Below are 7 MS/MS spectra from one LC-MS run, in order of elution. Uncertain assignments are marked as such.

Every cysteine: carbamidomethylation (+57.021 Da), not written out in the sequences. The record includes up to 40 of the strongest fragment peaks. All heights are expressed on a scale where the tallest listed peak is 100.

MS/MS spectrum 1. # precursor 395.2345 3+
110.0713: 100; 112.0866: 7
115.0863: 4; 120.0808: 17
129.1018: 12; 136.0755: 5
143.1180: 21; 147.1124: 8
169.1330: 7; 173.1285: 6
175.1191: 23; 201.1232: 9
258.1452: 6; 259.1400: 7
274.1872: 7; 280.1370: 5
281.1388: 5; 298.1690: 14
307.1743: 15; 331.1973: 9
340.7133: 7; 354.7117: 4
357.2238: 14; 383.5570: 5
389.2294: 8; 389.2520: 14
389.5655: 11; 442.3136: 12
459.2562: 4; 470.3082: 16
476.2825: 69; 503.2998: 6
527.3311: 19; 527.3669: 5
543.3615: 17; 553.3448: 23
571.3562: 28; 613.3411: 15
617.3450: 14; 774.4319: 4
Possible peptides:
1) RISLTHSLTR 0.99
Peak assignments:
110.0713: 100 (H immonium); 112.0866: 7 (R-17 immonium)
115.0863: 4 (unknown); 120.0808: 17 (unknown)
129.1018: 12 (unknown); 136.0755: 5 (unknown)
143.1180: 21 (unknown); 147.1124: 8 (unknown)
169.1330: 7 (unknown); 173.1285: 6 (internal IS-28)
175.1191: 23 (y1); 201.1232: 9 (internal IS)
258.1452: 6 (unknown); 259.1400: 7 (y2-17)
274.1872: 7 (unknown); 280.1370: 5 (unknown)
281.1388: 5 (unknown); 298.1690: 14 (y5-18^2+)
307.1743: 15 (y5^2+); 331.1973: 9 (unknown)
340.7133: 7 (unknown); 354.7117: 4 (b6^2+)
357.2238: 14 (b3); 383.5570: 5 (unknown)
389.2294: 8 (precursor-18^3+); 389.2520: 14 (y3)
389.5655: 11 (precursor-18^3+ 13C); 442.3136: 12 (a4)
459.2562: 4 (y4-17); 470.3082: 16 (b4)
476.2825: 69 (y4); 503.2998: 6 (unknown)
527.3311: 19 (unknown); 527.3669: 5 (unknown)
543.3615: 17 (a5); 553.3448: 23 (b5-18)
571.3562: 28 (b5); 613.3411: 15 (y5)
617.3450: 14 (unknown); 774.4319: 4 (unknown)

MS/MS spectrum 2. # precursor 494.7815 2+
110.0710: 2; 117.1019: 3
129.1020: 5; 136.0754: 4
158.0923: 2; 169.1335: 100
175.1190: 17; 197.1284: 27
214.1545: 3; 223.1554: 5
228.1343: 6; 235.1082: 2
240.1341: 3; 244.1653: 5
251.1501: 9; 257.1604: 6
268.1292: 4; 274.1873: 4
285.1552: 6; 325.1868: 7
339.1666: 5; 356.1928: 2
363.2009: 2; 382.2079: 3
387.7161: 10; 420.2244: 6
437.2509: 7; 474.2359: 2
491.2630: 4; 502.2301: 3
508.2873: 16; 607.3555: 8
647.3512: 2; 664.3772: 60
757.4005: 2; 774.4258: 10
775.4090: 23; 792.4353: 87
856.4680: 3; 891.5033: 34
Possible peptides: unidentified

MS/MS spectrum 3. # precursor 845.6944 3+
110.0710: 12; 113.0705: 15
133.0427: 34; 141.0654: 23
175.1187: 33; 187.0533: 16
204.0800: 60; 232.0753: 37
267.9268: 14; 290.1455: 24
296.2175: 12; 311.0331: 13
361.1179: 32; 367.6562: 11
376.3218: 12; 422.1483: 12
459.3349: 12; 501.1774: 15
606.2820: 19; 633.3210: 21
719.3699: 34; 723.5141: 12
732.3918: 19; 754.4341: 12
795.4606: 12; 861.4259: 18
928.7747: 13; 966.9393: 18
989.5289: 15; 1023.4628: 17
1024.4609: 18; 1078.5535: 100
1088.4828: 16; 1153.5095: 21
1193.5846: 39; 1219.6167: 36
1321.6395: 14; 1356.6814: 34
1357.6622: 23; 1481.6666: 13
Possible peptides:
1) CAEENCFMHHTEKEVTLEDR 0.99
Peak assignments:
110.0710: 12 (H immonium); 113.0705: 15 (unknown)
133.0427: 34 (a1); 141.0654: 23 (unknown)
175.1187: 33 (y1); 187.0533: 16 (unknown)
204.0800: 60 (a2); 232.0753: 37 (b2)
267.9268: 14 (unknown); 290.1455: 24 (y2)
296.2175: 12 (unknown); 311.0331: 13 (unknown)
361.1179: 32 (b3); 367.6562: 11 (unknown)
376.3218: 12 (unknown); 422.1483: 12 (internal NCF)
459.3349: 12 (unknown); 501.1774: 15 (unknown)
606.2820: 19 (unknown); 633.3210: 21 (y5)
719.3699: 34 (unknown); 723.5141: 12 (unknown)
732.3918: 19 (y6); 754.4341: 12 (unknown)
795.4606: 12 (unknown); 861.4259: 18 (y7)
928.7747: 13 (unknown); 966.9393: 18 (unknown)
989.5289: 15 (y8); 1023.4628: 17 (y16^2+)
1024.4609: 18 (unknown); 1078.5535: 100 (unknown)
1088.4828: 16 (unknown); 1153.5095: 21 (unknown)
1193.5846: 39 (unknown); 1219.6167: 36 (y10)
1321.6395: 14 (unknown); 1356.6814: 34 (y11)
1357.6622: 23 (unknown); 1481.6666: 13 (unknown)

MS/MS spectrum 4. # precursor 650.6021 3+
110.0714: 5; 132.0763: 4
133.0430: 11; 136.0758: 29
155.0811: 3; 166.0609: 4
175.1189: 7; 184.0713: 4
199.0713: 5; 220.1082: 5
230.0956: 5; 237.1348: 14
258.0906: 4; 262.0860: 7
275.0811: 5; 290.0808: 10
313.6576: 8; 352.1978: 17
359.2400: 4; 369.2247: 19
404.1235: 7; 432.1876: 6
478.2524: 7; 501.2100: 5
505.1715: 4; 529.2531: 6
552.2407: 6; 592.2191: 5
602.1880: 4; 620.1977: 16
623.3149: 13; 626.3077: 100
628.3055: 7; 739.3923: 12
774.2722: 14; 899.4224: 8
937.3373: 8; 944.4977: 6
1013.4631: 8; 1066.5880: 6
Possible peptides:
1) CENTDPGYNCLPCPPR 0.99
Peak assignments:
110.0714: 5 (unknown); 132.0763: 4 (unknown)
133.0430: 11 (a1); 136.0758: 29 (Y immonium)
155.0811: 3 (internal PG); 166.0609: 4 (unknown)
175.1189: 7 (y1); 184.0713: 4 (unknown)
199.0713: 5 (unknown); 220.1082: 5 (unknown)
230.0956: 5 (internal PC-28); 237.1348: 14 (unknown)
258.0906: 4 (internal PC); 262.0860: 7 (a2)
275.0811: 5 (internal NC); 290.0808: 10 (b2)
313.6576: 8 (y5^2+); 352.1978: 17 (y3-17)
359.2400: 4 (unknown); 369.2247: 19 (y3)
404.1235: 7 (b3); 432.1876: 6 (internal PGYN)
478.2524: 7 (unknown); 501.2100: 5 (unknown)
505.1715: 4 (b4); 529.2531: 6 (y4)
552.2407: 6 (unknown); 592.2191: 5 (internal PGYNC)
602.1880: 4 (b5-18); 620.1977: 16 (b5)
623.3149: 13 (unknown); 626.3077: 100 (y5)
628.3055: 7 (unknown); 739.3923: 12 (y6)
774.2722: 14 (b7); 899.4224: 8 (y7)
937.3373: 8 (b8); 944.4977: 6 (unknown)
1013.4631: 8 (y8); 1066.5880: 6 (unknown)

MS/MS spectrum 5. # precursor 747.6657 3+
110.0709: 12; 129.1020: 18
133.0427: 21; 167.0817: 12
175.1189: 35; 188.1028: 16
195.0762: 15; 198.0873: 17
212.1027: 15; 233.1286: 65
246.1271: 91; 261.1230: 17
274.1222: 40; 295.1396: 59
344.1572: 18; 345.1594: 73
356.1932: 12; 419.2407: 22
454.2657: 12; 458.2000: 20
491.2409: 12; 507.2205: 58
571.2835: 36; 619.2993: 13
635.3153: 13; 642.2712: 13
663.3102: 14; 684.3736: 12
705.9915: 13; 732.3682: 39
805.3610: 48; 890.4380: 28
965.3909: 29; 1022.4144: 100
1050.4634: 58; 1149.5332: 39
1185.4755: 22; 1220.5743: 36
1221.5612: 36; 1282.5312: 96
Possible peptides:
1) NTQNLLQM(ox)PYGCGEQNMAR 0.99
Peak assignments:
110.0709: 12 (unknown); 129.1020: 18 (unknown)
133.0427: 21 (C(cam) immonium); 167.0817: 12 (unknown)
175.1189: 35 (y1); 188.1028: 16 (a2)
195.0762: 15 (unknown); 198.0873: 17 (b2-18)
212.1027: 15 (unknown); 233.1286: 65 (internal PY-28)
246.1271: 91 (y4^2+); 261.1230: 17 (internal PY)
274.1222: 40 (unknown); 295.1396: 59 (unknown)
344.1572: 18 (b3); 345.1594: 73 (unknown)
356.1932: 12 (internal QNL); 419.2407: 22 (unknown)
454.2657: 12 (unknown); 458.2000: 20 (b4)
491.2409: 12 (y4); 507.2205: 58 (unknown)
571.2835: 36 (b5); 619.2993: 13 (y5)
635.3153: 13 (unknown); 642.2712: 13 (unknown)
663.3102: 14 (unknown); 684.3736: 12 (b6)
705.9915: 13 (unknown); 732.3682: 39 (unknown)
805.3610: 48 (y7); 890.4380: 28 (unknown)
965.3909: 29 (y8); 1022.4144: 100 (y9)
1050.4634: 58 (unknown); 1149.5332: 39 (unknown)
1185.4755: 22 (y10); 1220.5743: 36 (unknown)
1221.5612: 36 (unknown); 1282.5312: 96 (y11)
Probably co-isolated: CIAVCGTPSEPFR, charge 2, m/z 747.35; its peaks: 274.1222 -> b2 | 345.1594 -> b3 | 419.2407 -> y3 | 635.3153 -> y5 | 732.3682 -> y6 | 890.4380 -> y8 | 1050.4634 -> y9 | 1149.5332 -> y10 | 1220.5743 -> y11

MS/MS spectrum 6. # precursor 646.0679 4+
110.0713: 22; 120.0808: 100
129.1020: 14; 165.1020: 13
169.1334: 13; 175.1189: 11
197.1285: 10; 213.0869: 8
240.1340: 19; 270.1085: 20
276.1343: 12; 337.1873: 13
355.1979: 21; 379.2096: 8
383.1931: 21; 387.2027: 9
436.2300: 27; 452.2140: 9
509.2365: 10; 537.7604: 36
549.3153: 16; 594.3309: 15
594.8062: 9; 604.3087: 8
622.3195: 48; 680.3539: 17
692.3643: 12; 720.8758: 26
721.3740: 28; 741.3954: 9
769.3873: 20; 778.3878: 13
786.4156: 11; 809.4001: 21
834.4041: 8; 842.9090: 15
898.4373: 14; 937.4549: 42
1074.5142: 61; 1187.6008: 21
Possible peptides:
1) (pyro)-QKPDGIFQEDGPVIHQEMIGGFR 0.99
Peak assignments:
110.0713: 22 (H immonium); 120.0808: 100 (F immonium)
129.1020: 14 (unknown); 165.1020: 13 (unknown)
169.1334: 13 (internal PV-28); 175.1189: 11 (y1)
197.1285: 10 (internal PV); 213.0869: 8 (internal PD)
240.1340: 19 (b2); 270.1085: 20 (internal PDG)
276.1343: 12 (internal FQ); 337.1873: 13 (b3)
355.1979: 21 (unknown); 379.2096: 8 (y3)
383.1931: 21 (internal PDGI); 387.2027: 9 (unknown)
436.2300: 27 (y4); 452.2140: 9 (b4)
509.2365: 10 (b5); 537.7604: 36 (y9^2+)
549.3153: 16 (y5); 594.3309: 15 (unknown)
594.8062: 9 (unknown); 604.3087: 8 (b6-18)
622.3195: 48 (b6); 680.3539: 17 (y6)
692.3643: 12 (y12^2+); 720.8758: 26 (y13^2+)
721.3740: 28 (y13^2+ 13C); 741.3954: 9 (a7)
769.3873: 20 (b7); 778.3878: 13 (y14^2+)
786.4156: 11 (unknown); 809.4001: 21 (y7)
834.4041: 8 (unknown); 842.9090: 15 (y15^2+)
898.4373: 14 (unknown); 937.4549: 42 (y8)
1074.5142: 61 (y9); 1187.6008: 21 (y10)

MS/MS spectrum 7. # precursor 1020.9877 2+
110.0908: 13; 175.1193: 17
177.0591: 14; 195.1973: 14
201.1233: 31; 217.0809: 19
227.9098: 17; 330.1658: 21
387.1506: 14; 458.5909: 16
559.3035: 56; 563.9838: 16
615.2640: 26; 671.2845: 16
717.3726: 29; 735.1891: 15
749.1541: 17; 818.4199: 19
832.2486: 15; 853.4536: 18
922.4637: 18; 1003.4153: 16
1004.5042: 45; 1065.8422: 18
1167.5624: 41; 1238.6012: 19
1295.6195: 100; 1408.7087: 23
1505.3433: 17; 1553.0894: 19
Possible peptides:
1) DITDTSIGAYWTSAPGMVR 0.99
Peak assignments:
110.0908: 13 (unknown); 175.1193: 17 (y1)
177.0591: 14 (unknown); 195.1973: 14 (unknown)
201.1233: 31 (a2); 217.0809: 19 (internal TD)
227.9098: 17 (unknown); 330.1658: 21 (b3)
387.1506: 14 (unknown); 458.5909: 16 (unknown)
559.3035: 56 (y5); 563.9838: 16 (unknown)
615.2640: 26 (b6-18); 671.2845: 16 (unknown)
717.3726: 29 (y7); 735.1891: 15 (unknown)
749.1541: 17 (unknown); 818.4199: 19 (y8)
832.2486: 15 (unknown); 853.4536: 18 (unknown)
922.4637: 18 (unknown); 1003.4153: 16 (unknown)
1004.5042: 45 (y9); 1065.8422: 18 (unknown)
1167.5624: 41 (y10); 1238.6012: 19 (y11)
1295.6195: 100 (y12); 1408.7087: 23 (y13)
1505.3433: 17 (unknown); 1553.0894: 19 (unknown)

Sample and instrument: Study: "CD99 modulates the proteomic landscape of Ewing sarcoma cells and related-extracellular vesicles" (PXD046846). Taxon: Homo sapiens. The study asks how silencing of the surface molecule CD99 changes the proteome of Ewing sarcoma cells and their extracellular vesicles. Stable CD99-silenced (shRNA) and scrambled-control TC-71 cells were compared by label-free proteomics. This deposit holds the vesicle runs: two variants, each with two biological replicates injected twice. Sample conditions: strain: TC-71; material: extracellular vesicles from cell culture medium; health: Ewing sarcoma; medium: IMDM with 10% vesicle-depleted fetal bovine serum; time: 24 h conditioning; extract: RIPA lysate, tryptic digest. Digest: trypsin. For these measurements the instrument was Q Exactive.